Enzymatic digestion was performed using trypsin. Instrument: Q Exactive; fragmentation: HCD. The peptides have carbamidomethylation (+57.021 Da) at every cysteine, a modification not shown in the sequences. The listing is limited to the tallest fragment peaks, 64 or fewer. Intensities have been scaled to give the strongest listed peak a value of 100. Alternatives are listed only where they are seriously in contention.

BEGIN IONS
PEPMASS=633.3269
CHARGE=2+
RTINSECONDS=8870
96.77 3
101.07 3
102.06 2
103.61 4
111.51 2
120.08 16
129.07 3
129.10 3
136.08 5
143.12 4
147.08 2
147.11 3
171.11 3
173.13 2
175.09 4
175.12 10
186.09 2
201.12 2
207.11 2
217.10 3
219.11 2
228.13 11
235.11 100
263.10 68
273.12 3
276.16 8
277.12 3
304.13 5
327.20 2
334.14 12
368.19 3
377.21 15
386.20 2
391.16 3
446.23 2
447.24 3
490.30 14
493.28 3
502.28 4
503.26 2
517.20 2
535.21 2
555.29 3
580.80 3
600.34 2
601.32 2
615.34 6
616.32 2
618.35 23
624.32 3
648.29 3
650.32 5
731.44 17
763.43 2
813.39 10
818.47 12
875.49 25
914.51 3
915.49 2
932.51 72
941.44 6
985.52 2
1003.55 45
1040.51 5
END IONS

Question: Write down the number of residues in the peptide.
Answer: 12 residues long.

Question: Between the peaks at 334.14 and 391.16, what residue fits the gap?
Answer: Taking the difference yields 57.02, in agreement with glycine (G), residue mass 57.02.

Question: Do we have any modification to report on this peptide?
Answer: No.

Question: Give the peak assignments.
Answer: 101.07 [Imm-Q] | 120.08 [Imm-F] | 129.07 [int. AG] | 173.13 [int. SL-CO] | 175.12 [y1] | 186.09 [int. AGG] | 201.12 [int. SL] | 219.11 [int. FA] | 235.11 [a2] | 263.10 [b2] | 273.12 [int. AGGS] | 276.16 [y2] | 334.14 [b3] | 377.21 [y3] | 386.20 [int. GSLQ] | 391.16 [b4] | 490.30 [y4] | 493.28 [y10-H2O^2] | 502.28 [y10^2] | 517.20 [b6-H2O] | 535.21 [b6] | 600.34 [y5-H2O] | 618.35 [y5] | 624.32 [precursor-H2O^2] | 648.29 [b7] | 731.44 [y6] | 818.47 [y7] | 875.49 [y8] | 914.51 [y9-H2O] | 915.49 [y9-NH3] | 932.51 [y9] | 1003.55 [y10]

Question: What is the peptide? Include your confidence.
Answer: DFAGGSLQLTTR [near certain]

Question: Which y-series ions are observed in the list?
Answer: y1, y2, y3, y4, y5, y6, y7, y8, y9 and y10.